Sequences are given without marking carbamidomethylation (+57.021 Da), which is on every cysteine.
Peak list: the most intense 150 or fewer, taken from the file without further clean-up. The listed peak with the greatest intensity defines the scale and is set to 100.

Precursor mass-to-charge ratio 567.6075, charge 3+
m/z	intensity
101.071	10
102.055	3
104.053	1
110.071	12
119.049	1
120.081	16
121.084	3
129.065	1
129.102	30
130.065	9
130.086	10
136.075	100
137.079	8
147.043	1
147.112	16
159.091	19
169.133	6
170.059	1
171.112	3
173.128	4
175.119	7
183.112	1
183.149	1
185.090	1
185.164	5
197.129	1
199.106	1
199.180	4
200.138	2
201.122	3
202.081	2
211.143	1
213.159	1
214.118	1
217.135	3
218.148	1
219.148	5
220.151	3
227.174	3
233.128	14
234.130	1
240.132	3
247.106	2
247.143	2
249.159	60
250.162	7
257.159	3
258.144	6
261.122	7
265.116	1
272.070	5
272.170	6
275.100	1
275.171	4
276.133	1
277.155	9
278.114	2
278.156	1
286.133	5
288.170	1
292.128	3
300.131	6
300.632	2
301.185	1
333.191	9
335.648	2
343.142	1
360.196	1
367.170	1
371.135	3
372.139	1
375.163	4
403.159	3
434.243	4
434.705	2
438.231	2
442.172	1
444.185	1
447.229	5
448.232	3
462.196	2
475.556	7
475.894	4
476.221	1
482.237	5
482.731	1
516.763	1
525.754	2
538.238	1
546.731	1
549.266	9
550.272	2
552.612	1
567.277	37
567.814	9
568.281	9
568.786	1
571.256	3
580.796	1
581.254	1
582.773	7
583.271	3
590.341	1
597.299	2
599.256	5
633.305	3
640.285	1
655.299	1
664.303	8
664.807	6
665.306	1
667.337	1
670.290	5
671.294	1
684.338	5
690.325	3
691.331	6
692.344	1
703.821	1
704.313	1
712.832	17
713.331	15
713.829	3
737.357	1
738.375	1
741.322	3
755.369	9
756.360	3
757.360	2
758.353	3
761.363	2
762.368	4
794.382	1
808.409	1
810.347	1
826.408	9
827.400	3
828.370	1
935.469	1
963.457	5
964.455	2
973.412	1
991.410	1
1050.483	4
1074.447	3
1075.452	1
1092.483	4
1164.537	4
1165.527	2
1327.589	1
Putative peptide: YLPYNSHAASYTWK
Conf.: 99%
Precursor mass error: +0.7 ppm
Backbone bonds with an ion: 12 of 13
Explained peaks: 136.08 (imm(Y)), 249.16 (a_2), 129.10 (y_1-H2O), 159.09 (imm(W)), 712.83 (y_12^2), 147.11 (y_1), 713.33 (y_12^2 13C), 233.13 (internal-PY-CO), 110.07 (imm(H)), 130.09 (y_1-NH3), 826.41 (y_7), 333.19 (y_2), 755.37 (y_6), 277.16 (b_2), 137.08 (imm(Y) 13C), 664.30 (y_11^2), 582.77 (y_10^2), 475.56 (y_12^3), 250.16 (a_2 13C), 261.12 (internal-PY), 664.81 (y_11^2 13C), 482.24 (y_8^2), 670.29 (internal-PYNSHA), 963.46 (y_8), 684.34 (y_5), 599.26 (internal-PYNSH), 375.16 (internal-PYN), 1164.54 (y_10), 434.24 (y_3), 475.89 (y_12^3 13C), 1050.48 (y_9), 713.83 (y_12^2 13C2), 633.31 (b_5-H2O), 583.27 (y_10^2 13C), 597.30 (y_4), 964.46 (y_8 13C), 278.11 (internal-YN), 247.11 (internal-YT-H2O), 462.20 (internal-PYNS), 202.08 (internal-NS), 525.75 (y_9^2), 211.14 (internal-LP), 183.15 (internal-LP-CO), 655.30 (y_11-H2O^2), 265.12 (internal-YT), 671.29 (internal-PYNSHA 13C), 234.13 (internal-PY-CO 13C), 1327.59 (y_11), 737.36 (y_6-H2O), 278.16 (b_2 13C), 703.82 (y_12-H2O^2), 704.31 (y_12-NH3^2), 665.31 (y_11^2 13C2), 367.17 (internal-SHAA)

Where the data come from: Taxonomy: Homo sapiens. Protease for the digest: trypsin. MS/MS fragmentation: HCD.